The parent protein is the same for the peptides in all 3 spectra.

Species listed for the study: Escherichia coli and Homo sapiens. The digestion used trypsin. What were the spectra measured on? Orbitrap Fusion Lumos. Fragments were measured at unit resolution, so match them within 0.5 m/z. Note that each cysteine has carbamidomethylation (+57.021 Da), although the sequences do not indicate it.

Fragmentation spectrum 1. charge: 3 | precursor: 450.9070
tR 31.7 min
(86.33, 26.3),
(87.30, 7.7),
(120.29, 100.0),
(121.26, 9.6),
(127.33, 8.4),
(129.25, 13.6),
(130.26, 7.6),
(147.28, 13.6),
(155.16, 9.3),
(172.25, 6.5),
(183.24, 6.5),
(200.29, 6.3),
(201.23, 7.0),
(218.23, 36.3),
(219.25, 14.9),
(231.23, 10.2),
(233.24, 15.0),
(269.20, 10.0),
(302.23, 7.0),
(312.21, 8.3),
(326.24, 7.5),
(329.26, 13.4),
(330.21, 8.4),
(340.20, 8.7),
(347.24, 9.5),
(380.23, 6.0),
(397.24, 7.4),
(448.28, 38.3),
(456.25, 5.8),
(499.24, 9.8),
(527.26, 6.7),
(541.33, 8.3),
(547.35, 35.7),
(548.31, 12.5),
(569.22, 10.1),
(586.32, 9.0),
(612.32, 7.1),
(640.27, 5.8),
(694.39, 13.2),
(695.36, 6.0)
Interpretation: IFGPGNAFVTEAK
ID confidence: very high, 99%
Other contenders: none in contention
Assignments:
imm. F	120.29
y1	147.28
y2-NH3	201.23
y2	218.23
a2	233.24
b7^2 or y3-H2O	329.26
y3	347.24
b4-H2O	397.24
y4	448.28
y5	547.35
y5+i	548.31
b6	586.32
y6	694.39
y6+i	695.36

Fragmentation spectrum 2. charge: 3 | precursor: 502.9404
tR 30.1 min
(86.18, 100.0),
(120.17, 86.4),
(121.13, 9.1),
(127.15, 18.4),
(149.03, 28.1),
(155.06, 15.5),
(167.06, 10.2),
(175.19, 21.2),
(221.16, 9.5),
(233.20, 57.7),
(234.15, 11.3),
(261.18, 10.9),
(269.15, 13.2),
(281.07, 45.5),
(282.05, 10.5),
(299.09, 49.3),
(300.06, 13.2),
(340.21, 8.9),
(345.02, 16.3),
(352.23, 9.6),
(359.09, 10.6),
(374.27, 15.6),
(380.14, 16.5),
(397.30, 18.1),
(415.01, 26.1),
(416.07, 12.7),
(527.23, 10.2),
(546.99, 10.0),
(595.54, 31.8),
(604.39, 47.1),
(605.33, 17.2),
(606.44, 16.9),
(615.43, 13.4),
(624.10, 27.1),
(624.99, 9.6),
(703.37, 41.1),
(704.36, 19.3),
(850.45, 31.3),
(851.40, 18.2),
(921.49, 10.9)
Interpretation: IFGPGNAFVTEAKR
ID confidence: very high, 99%
Other contenders: none in contention
Assignments:
imm. L/I	86.18
imm. F	120.17
y1	175.19
a2	233.20
b2	261.18
y6^2	352.23
y3	374.27
b4-H2O or y11^3	397.30
y10^2	546.99
y11^2	595.54
y5	604.39
y5+i	605.33
y12^2	624.10
y6	703.37
y6+i	704.36
y7	850.45
y7+i	851.40
y8	921.49

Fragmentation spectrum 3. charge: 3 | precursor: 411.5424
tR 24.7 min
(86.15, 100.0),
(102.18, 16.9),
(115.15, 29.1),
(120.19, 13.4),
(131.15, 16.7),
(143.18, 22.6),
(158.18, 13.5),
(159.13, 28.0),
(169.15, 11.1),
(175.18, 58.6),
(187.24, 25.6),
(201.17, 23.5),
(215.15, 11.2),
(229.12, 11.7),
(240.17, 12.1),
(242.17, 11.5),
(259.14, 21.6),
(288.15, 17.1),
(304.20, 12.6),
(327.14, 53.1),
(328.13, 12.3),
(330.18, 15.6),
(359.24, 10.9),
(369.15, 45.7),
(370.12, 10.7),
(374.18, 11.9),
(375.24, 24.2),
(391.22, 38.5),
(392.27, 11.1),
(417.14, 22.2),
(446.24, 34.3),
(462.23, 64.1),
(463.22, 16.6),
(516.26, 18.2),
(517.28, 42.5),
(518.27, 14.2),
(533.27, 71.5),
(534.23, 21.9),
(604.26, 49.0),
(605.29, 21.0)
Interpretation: VSAEEIAAASER
ID confidence: very high, 99%
Other contenders: none in contention
Assignments:
imm. L/I	86.15
a2	159.13
b2-H2O	169.15
y1	175.18
b3-H2O	240.17
y2	304.20
y7^2 or a4	359.24
y3-NH3	374.18
y3	391.22
y3+i	392.27
y4	462.23
y4+i	463.22
b5	516.26
y5	533.27
y5+i	534.23
y6	604.26
y6+i	605.29

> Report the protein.
Histidinol dehydrogenase (hisD, Q8X8T3, Escherichia coli).

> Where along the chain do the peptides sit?
VSAEEIAAASER (68-79), IFGPGNAFVTEAK (206-218), IFGPGNAFVTEAKR (206-219).

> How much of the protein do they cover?
The protein has 434 residues and they cover 26 of them (6%).